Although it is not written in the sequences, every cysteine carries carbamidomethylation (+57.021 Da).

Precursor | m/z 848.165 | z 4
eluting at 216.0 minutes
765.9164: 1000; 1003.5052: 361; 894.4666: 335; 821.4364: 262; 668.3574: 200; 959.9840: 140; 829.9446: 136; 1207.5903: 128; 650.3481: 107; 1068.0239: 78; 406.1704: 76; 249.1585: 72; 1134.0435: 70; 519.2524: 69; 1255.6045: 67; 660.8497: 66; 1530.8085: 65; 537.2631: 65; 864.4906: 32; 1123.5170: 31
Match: EGPGTLITIDEEESMEQPIISGIAFNRDEAK, probability 0.90
Modified residues: none; Bonds covered: 9 of 30; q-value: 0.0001; Protein: Aspartate kinase (PP_4473, Q88EI9)
Marked peaks: 537.2631: b6-H2O, 650.3481: b7-H2O, 660.8497: y12²⁺, 668.3574: b7, 765.9164: y14²⁺, 821.4364: y15-NH3²⁺, 829.9446: y15²⁺, 864.4906: b9-H2O, 894.4666: y16²⁺, 959.9840: y17²⁺, 1003.5052: y18²⁺, 1068.0239: y19²⁺, 1207.5903: y11, 1255.6045: b12, 1530.8085: y14

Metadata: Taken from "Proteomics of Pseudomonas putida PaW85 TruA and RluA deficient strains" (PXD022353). The sample was obtained from Pseudomonas putida KT2440. Conditions of this sample: strain: PaW85 (KT2440 isogenic); material: whole cells; genotype: truA deletion; medium: M9 glucose + casamino acids; time: mid-log phase. Protein digestion was performed with trypsin. The mass spectrometer used for acquisition was LTQ Orbitrap XL.